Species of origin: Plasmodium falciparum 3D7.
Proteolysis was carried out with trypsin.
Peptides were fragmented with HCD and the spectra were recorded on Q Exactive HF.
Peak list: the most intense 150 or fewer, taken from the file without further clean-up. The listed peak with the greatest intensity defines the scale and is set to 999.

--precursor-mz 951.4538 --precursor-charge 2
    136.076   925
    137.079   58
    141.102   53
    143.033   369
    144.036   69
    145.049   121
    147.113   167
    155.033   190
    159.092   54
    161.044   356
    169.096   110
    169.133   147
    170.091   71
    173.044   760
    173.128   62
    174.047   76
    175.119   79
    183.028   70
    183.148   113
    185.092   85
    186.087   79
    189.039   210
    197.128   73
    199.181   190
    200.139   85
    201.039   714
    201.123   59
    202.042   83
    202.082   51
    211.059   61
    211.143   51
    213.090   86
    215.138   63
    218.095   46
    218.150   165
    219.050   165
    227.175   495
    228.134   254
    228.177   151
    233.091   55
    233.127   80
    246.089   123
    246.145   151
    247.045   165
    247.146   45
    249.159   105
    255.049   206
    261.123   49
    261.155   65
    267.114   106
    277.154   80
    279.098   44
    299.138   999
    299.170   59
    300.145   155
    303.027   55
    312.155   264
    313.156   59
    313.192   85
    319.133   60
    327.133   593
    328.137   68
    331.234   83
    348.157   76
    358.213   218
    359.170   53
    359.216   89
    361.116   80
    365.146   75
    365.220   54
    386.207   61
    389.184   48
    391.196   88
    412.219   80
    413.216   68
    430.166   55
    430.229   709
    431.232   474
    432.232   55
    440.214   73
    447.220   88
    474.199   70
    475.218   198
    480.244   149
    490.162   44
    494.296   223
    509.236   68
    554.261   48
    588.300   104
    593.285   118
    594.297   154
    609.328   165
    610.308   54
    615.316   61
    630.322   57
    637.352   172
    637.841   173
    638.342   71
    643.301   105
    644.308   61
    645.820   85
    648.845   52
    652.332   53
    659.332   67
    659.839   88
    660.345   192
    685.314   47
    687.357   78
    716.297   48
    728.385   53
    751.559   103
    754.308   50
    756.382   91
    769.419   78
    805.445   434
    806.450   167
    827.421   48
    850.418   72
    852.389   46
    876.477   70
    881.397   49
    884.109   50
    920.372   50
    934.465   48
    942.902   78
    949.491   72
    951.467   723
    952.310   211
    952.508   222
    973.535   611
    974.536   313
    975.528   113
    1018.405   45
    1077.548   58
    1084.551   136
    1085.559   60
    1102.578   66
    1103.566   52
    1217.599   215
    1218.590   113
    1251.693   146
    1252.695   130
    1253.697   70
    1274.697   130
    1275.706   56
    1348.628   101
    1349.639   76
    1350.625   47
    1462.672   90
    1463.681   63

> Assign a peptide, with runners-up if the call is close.
YYLNMDEPAPVDYIAK
Est. probability: 0.99

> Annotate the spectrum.
136.076 (Y immonium) | 137.079 (Y immonium 13C) | 147.113 (y1) | 200.139 (y2-H2O) | 201.123 (y2-NH3) | 218.150 (y2) | 299.138 (a2) | 312.155 (internal PVD) | 313.156 (internal PVD 13C) | 327.133 (b2) | 328.137 (b2 13C) | 331.234 (y3) | 361.116 (internal NMD) | 365.220 (internal PAPV) | 391.196 (internal YLN) | 412.219 (a3) | 430.229 (y8-NH3^2) | 440.214 (b3) | 474.199 (internal LNMD) | 475.218 (internal PVDY) | 480.244 (internal PAPVD) | 490.162 (internal NMDE) | 494.296 (y4) | 554.261 (b4) | 588.300 (internal PVDYI) | 609.328 (y5) | 805.445 (y7) | 806.450 (y7 13C) | 876.477 (y8) | 973.535 (y9) | 974.536 (y9 13C) | 1084.551 (y10-H2O) | 1085.559 (y10-H2O 13C) | 1102.578 (y10) | 1217.599 (y11) | 1348.628 (y12) | 1349.639 (y12 13C) | 1462.672 (y13) | 1463.681 (y13 13C)

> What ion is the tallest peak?
What appears at m/z 299.138 is a2, namely the first 2 residues (YY), charge 1+, minus CO.

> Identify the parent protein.
Proteasome subunit alpha type (PF3D7_1353900, Q8IDG2), residues 94 to 109.

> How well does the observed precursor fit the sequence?
The m/z calculates to 951.4531, so the error is +0.7 ppm.

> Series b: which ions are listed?
b2, b3 and b4.